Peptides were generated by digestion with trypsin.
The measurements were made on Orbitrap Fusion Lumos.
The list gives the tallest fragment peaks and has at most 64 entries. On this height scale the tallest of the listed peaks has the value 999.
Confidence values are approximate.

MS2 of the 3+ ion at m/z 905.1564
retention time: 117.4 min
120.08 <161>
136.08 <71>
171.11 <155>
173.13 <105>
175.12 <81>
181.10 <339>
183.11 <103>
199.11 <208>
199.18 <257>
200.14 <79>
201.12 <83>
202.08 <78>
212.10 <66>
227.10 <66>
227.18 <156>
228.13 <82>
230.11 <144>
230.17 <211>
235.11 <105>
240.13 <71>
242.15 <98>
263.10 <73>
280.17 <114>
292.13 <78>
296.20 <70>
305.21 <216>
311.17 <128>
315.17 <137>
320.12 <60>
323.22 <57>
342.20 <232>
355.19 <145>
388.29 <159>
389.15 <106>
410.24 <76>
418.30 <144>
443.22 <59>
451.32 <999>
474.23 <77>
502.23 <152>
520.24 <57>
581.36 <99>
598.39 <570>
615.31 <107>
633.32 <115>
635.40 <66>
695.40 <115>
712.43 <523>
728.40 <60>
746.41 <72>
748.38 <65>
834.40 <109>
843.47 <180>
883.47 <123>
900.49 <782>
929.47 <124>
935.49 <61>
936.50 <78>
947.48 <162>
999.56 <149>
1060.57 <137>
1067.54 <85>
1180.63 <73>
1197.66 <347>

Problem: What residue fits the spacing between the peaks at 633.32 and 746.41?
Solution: Peak-to-peak difference 113.09; matches leucine or isoleucine (L/I), residue mass 113.08.

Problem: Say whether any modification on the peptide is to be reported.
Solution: Yes, it carries a TMTpro tag on K22.

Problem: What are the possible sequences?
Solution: LLDFGSLSNLQVTQPTVGMNFK(tmtpro)
Confidence: 99%

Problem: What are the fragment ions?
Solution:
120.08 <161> F immonium
136.08 <71> unassigned
171.11 <155> internal PT-CO
173.13 <105> internal SL-CO
175.12 <81> unassigned
181.10 <339> internal PT-H2O
183.11 <103> internal SL-H2O
199.11 <208> internal PT
199.18 <257> a2
200.14 <79> internal NL-CO
201.12 <83> internal SL
202.08 <78> internal SN
212.10 <66> internal TQ-H2O
227.10 <66> unassigned
227.18 <156> b2
228.13 <82> internal NL
230.11 <144> internal TQ
230.17 <211> unassigned
235.11 <105> internal DF-CO
240.13 <71> unassigned
242.15 <98> internal LQ
263.10 <73> internal DF
280.17 <114> unassigned
292.13 <78> internal FGS
296.20 <70> unassigned
305.21 <216> cleaved tag
311.17 <128> unassigned
315.17 <137> internal LSN
320.12 <60> internal DFG
323.22 <57> unassigned
342.20 <232> b3
355.19 <145> internal PTVG
388.29 <159> unassigned
389.15 <106> unassigned
410.24 <76> unassigned
418.30 <144> unassigned
443.22 <59> internal SNLQ
451.32 <999> y1
474.23 <77> unassigned
502.23 <152> unassigned
520.24 <57> unassigned
581.36 <99> y2-NH3
598.39 <570> y2
615.31 <107> b6-H2O
633.32 <115> b6
635.40 <66> unassigned
695.40 <115> y3-NH3
712.43 <523> y3
728.40 <60> b7-H2O
746.41 <72> b7
748.38 <65> unassigned
834.40 <109> unassigned
843.47 <180> y4
883.47 <123> y5-NH3
900.49 <782> y5
929.47 <124> b9-H2O
935.49 <61> unassigned
936.50 <78> unassigned
947.48 <162> b9
999.56 <149> y6
1060.57 <137> b10
1067.54 <85> unassigned
1180.63 <73> y8-NH3
1197.66 <347> y8

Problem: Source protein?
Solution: Small ribosomal subunit protein eS17 (Rps17, P63276), residues 108 to 129.